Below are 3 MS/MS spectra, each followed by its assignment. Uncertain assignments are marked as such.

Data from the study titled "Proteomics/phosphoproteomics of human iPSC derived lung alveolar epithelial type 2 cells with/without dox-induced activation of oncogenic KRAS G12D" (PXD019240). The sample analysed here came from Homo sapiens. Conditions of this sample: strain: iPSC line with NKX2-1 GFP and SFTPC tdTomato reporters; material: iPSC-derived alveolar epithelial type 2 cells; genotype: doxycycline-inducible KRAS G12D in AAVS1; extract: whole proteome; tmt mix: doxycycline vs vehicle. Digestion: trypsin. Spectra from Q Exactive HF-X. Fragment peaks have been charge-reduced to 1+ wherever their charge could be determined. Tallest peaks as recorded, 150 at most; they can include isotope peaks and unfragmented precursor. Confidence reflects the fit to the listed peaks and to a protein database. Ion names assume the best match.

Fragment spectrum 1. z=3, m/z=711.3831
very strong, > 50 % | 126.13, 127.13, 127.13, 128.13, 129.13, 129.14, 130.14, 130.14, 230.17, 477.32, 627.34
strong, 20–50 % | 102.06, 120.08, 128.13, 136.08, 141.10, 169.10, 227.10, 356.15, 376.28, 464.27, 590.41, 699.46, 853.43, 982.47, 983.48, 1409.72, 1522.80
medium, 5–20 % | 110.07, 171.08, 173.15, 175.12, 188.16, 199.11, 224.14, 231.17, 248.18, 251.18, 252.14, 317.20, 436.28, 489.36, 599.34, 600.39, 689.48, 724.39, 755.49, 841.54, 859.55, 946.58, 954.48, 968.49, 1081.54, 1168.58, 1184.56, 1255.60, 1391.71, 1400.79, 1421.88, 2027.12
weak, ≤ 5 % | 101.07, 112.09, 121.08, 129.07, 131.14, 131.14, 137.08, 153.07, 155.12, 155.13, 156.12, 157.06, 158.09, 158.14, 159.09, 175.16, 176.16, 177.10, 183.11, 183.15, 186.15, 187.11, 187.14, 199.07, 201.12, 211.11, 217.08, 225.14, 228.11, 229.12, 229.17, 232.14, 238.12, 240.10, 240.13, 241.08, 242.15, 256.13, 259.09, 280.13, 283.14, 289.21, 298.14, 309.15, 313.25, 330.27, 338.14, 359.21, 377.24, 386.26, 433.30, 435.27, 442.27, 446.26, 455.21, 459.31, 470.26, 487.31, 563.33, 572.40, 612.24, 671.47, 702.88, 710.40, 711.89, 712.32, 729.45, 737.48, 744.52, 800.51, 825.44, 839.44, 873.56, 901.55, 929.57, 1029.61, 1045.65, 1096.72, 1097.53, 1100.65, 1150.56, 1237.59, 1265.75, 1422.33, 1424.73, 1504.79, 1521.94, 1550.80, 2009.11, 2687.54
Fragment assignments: nothing assigned
Peptide: none found

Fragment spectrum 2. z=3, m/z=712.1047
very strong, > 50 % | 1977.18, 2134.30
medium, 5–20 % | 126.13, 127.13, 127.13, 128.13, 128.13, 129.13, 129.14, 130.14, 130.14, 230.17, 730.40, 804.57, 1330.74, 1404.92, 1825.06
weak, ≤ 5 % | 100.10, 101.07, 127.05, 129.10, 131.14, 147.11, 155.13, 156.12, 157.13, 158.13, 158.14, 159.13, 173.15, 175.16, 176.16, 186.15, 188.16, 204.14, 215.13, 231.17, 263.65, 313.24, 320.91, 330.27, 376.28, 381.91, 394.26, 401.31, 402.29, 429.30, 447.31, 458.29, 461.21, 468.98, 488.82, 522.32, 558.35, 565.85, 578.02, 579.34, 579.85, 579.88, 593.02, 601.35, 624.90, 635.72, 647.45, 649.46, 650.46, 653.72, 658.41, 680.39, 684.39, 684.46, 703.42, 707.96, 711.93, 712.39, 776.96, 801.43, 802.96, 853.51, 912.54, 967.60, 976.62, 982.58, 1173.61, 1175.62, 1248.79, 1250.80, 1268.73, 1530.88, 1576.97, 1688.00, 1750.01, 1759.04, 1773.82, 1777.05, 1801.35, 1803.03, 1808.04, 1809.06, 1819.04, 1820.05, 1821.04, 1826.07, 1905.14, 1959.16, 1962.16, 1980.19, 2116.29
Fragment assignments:
y1 +K[+229.1629]	376.28
y2 +A	447.31
y3 +K[+229.1629]	804.57
b7 2+	601.35
b8 +E	1330.74
b9 +K[+229.1629]	1688.00
b10 +A	1759.04
y2-H2O	429.30
p	2134.30
cleaved tag	230.17
reporter	126.13
reporter	127.13
reporter	127.13
reporter	128.13
reporter	128.13
reporter	129.13
reporter	129.14
reporter	130.14
reporter	130.14
reporter	131.14
cleaved tag iso1	231.17
Peptide: [+229.1629]-SPADK[+229.1629]FPEK[+229.1629]AK[+229.1629]
Certainty: toss-up, 50%
Other contenders: anything else (toss-up, 50%)

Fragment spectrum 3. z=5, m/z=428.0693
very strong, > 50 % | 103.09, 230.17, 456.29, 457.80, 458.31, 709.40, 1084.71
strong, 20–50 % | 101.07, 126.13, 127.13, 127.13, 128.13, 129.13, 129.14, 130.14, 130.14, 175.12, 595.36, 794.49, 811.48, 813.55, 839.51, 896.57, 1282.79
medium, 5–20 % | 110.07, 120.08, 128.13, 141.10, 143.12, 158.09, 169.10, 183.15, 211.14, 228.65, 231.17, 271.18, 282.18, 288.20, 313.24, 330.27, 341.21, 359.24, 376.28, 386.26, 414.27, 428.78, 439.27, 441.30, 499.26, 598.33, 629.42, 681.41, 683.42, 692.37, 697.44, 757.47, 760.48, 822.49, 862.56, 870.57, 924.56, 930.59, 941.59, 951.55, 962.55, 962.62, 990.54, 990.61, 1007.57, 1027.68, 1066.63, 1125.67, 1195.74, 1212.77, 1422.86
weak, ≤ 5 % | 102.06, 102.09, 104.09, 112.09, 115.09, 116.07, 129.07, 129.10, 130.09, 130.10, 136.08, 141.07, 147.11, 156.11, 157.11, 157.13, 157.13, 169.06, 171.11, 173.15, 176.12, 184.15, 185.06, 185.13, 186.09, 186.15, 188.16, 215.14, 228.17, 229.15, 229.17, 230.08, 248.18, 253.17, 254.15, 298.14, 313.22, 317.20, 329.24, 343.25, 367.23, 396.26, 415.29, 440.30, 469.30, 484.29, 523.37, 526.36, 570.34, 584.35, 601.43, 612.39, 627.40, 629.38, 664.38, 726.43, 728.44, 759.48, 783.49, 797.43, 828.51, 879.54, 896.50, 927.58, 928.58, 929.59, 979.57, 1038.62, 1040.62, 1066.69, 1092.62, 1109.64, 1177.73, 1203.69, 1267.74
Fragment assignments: nothing assigned
Peptide: unassigned